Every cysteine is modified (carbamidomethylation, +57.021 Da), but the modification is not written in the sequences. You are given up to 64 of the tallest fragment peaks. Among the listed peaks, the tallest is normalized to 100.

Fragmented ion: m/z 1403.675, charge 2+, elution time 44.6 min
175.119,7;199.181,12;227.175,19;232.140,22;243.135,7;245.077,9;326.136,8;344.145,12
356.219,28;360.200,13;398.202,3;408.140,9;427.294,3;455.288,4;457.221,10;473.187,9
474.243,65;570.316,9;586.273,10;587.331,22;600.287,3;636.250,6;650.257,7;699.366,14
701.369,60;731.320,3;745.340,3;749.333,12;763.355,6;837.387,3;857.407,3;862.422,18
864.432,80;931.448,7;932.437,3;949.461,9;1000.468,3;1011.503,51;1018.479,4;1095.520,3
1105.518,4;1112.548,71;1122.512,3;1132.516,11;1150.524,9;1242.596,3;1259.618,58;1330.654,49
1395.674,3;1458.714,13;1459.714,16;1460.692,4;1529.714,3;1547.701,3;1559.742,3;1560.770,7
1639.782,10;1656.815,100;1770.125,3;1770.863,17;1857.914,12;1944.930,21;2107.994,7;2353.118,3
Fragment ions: y1 (175.12), y2 (232.14), y3 (360.20), y4 (474.24), y5 (587.33), y6 (701.37), y7 (864.43), y8 (1011.50), y9 (1112.55), y10 (1259.62), y11 (1330.65), y12 (1458.71), y14 (1656.82), y15 (1770.86), y17 (1944.93), y18 (2107.99), b2 (227.18), b3 (356.22), b4 (455.29), b5 (570.32), b6 (699.37), b7 (862.42), b8 (949.46), b10 (1150.52), y4-NH3 (457.22), y9-NH3 (1095.52), y10-NH3 (1242.60), y14-NH3 (1639.78), b8-H2O (931.45), b9-H2O (1018.48), b10-H2O (1132.52), b14-H2O (1529.71), a2 (199.18), a4 (427.29), int. IE (243.14), int. DE (245.08), int. EVD-H2O (326.14), int. EVD (344.15), int. PTQA (398.20), int. DEY (408.14), int. EVDE (473.19), y12 isotope (1459.71)
Rank 1: IIEVDEYSSNPTQAFTFYNINQGR - very strong, 99%
Mods: none
Chemical formula: C125H184N32O42
Theoretical neutral mass: 2805.3246 Da
Matched intensity: 89%
Order taken from the database: P11-T12

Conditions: In terms of species, the sample is from Homo sapiens. Peptides were fragmented with HCD.